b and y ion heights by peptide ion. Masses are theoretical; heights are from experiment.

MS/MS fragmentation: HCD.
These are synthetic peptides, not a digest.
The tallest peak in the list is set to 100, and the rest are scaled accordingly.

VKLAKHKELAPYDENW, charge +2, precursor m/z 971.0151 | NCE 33
205.0972	13	y1
228.1707	21	b2
319.1401	19	y2
341.2547	14	b3
412.2918	12	b4
448.1827	2	y3
540.3868	17	b5
559.8558	11	b10 2+
563.2096	3	y4
608.3823	7	b11 2+
677.4457	9	b6
689.9139	10	b12 2+
747.4274	23	b13 2+
805.5406	11	b7
811.9487	24	b14 2+
823.3257	52	y6
857.4334	2	y14 2+
868.9702	25	b15 2+
894.3629	13	y7
934.5833	11	b8
1047.6674	29	b9
1118.7045	100	b10
1215.7572	2	b11
1264.5845	6	y10
1378.8206	6	b12
1401.6433	9	y11
1493.8475	8	b13
1529.7383	3	y12
1600.7754	2	y13
1622.8900	7	b14
1713.8595	3	y14

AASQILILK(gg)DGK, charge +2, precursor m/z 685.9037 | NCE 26
143.0815	7	b2
147.1128	4	y1
204.1343	9	y2
230.1135	4	b3
319.1612	17	y3
358.1721	21	b4
471.2562	31	b5
561.2991	33	y4
571.3506	5	y9 2+
584.3402	21	b6
614.8666	22	y10 2+
650.3852	4	y11 2+
674.3832	55	y5
697.4243	19	b7
787.4672	57	y6
810.5084	9	b8
900.5513	100	y7
1013.6354	38	y8
1052.6462	5	b9
1141.6940	4	y9
1167.6732	5	b10
1228.7260	6	y10

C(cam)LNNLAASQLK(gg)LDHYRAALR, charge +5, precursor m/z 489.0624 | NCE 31
175.1190	8	y1
274.1220	19	b2
375.2245	8	y6 2+
388.1649	23	b3
443.7539	54	y7 2+
452.9214	6	y10 3+
490.6160	19	y11 3+
501.2674	22	y8 2+
502.2079	100	b4
533.3022	8	y12 3+
557.8094	58	y9 2+
562.3129	52	y13 3+
585.9919	51	y14 3+
609.6710	28	y15 3+
615.2919	29	b5
678.8784	85	y10 2+
686.3290	4	b6
735.4204	81	y11 2+
799.4497	26	y12 2+
842.9657	26	y13 2+
878.4843	5	y14 2+
886.5006	4	y7

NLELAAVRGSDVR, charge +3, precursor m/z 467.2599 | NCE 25
175.1190	2	y1
228.1343	14	b2
274.1874	45	y2
357.1768	7	b3
394.7223	2	y7 2+
430.2408	7	y8 2+
465.7594	17	y9 2+
522.3015	36	y10 2+
586.8228	100	y11 2+
643.3647	7	y12 2+

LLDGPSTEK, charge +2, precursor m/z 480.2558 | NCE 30
147.1128	3	y1
227.1754	16	b2
276.1554	2	y2
342.2024	3	b3
377.2031	3	y3
561.2878	8	y5
618.3093	33	y6
733.3363	100	y7
846.4203	23	y8

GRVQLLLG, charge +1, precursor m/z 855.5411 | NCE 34
214.1299	75	b2
313.1983	77	b3
441.2568	38	b4
554.3409	58	b5
667.4250	96	b6
780.5090	100	b7
798.5196	31	y7

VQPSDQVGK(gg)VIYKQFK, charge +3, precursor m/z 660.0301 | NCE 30
147.1128	2	y1
228.1343	24	b2
294.1812	3	y2
422.2398	3	y3
527.2460	5	b5
550.3348	4	y4
612.8586	3	y9 2+
662.3928	2	y10 2+
713.3981	6	y5
726.4221	3	y11 2+
783.9355	5	y12 2+
826.4822	5	y6
827.4516	10	y13 2+
875.9780	100	y14 2+
1224.7100	7	y9
1323.7783	2	y10

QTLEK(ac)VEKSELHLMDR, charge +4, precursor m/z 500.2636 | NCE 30
175.1190	43	y1
290.1459	4	y2
336.1683	53	y5 2+
392.7104	31	y6 2+
421.1864	63	y3
443.2416	3	b11 3+
452.9029	13	y11 3+
499.7795	32	b8 2+
500.7477	34	y8 2+
509.6047	76	y12 3+
534.2704	100	y4
552.6189	60	y13 3+
564.7952	41	y9 2+
590.3136	65	y14 3+
607.8168	4	b10 2+
623.9962	15	y15 3+
629.3165	45	y10 2+
671.3293	30	y5
678.8506	45	y11 2+
763.9034	28	y12 2+
784.4134	14	y6
828.4247	15	y13 2+
913.4560	4	y7
1000.4880	17	y8

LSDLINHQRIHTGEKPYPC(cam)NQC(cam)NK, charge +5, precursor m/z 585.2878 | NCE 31
131.0815	9	y2 2+
147.1128	22	y1
201.1234	58	b2
261.1557	13	y2
316.1503	57	b3
421.1864	15	y3
429.2344	10	b4
460.6893	88	y7 2+
663.2879	35	y5
667.9843	14	y16 3+
710.6704	18	y17 3+
747.8268	9	y12 2+
756.3568	21	y18 3+
794.3710	53	y19 3+
798.3507	25	y13 2+
823.3185	19	y6
832.0657	22	y20 3+
920.3713	100	y7
923.4222	8	y15 2+
1083.4346	10	y8
1180.4874	18	y9